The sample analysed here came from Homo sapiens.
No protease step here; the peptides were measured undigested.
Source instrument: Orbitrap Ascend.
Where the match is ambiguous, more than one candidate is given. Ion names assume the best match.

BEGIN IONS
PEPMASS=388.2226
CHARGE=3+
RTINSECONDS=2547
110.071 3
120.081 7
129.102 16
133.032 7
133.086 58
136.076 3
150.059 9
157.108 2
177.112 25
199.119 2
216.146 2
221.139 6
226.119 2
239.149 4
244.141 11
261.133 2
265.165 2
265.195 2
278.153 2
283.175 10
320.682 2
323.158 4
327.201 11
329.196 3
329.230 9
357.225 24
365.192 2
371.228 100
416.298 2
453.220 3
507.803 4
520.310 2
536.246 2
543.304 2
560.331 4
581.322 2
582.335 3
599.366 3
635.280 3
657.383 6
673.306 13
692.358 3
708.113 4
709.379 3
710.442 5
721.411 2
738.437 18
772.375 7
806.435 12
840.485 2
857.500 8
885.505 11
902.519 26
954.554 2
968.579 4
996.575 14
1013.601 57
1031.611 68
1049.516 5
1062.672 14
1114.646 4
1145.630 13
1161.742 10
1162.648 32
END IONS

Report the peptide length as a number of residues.
The peptide has 9 residues.

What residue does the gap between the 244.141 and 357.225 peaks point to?
Difference 113.084, in line with leucine or isoleucine (L/I) (residue mass 113.084).

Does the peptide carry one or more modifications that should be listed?
The answer is no.

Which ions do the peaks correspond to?
120.08 [immonium F] | 150.06 [y1] | 216.15 [a2] | 244.14 [b2] | 278.15 [y2] | 329.23 [a3] | 357.23 [b3] | 560.33 [int QRFK] | 581.32 [y4] | 582.34 [b5] | 657.38 [int PQRFK] | 692.36 [y5-NH3] | 709.38 [y5] | 710.44 [a6] | 721.41 [b6-NH3] | 738.44 [b6] | 806.44 [y6] | 885.51 [b7] | 996.58 [b8-NH3] | 1013.60 [b8] | 1162.65 [parent]

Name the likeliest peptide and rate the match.
RSLPQRFKM
ID confidence: 0.99
Lower-ranked matches: none

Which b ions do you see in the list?
b2, b3, b5, b6, b7 and b8.

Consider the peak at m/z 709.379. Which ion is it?
The ion at m/z 709.379 is y5, corresponding to the last 5 residues (QRFKM), charge 1+.